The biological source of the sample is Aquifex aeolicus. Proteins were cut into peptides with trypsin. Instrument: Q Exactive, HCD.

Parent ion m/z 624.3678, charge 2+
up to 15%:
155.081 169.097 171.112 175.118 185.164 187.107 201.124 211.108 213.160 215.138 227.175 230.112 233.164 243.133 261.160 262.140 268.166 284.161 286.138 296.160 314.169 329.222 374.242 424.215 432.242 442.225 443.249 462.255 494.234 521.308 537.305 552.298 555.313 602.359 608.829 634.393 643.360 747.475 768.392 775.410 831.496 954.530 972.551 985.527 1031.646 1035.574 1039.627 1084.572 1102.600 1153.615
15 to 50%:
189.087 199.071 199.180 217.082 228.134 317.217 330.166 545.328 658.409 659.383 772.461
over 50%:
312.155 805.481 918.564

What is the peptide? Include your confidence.
DTLIFLLDGIK
ID confidence: 99%
Competing matches: none close

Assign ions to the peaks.
171.112 = internal GI | 189.087 = a2 | 199.071 = b2-H2O | 199.180 = internal LI-CO | 215.138 = internal TL | 217.082 = b2 | 227.175 = internal LI | 286.138 = internal LDG | 312.155 = b3-H2O | 317.217 = y3 | 330.166 = b3 | 374.242 = internal LIF | 432.242 = y4 | 443.249 = b4 | 545.328 = y5 | 658.409 = y6 | 805.481 = y7 | 918.564 = y8 | 1031.646 = y9
Likely interfering peptide: LFGSLGALAPAVLGGASIVR (3+, m/z 623.70): 175.118 = y1 | 261.160 = b2 | 602.359 = y6 | 659.383 = y7 | 772.461 = y8 | 1039.627 = y11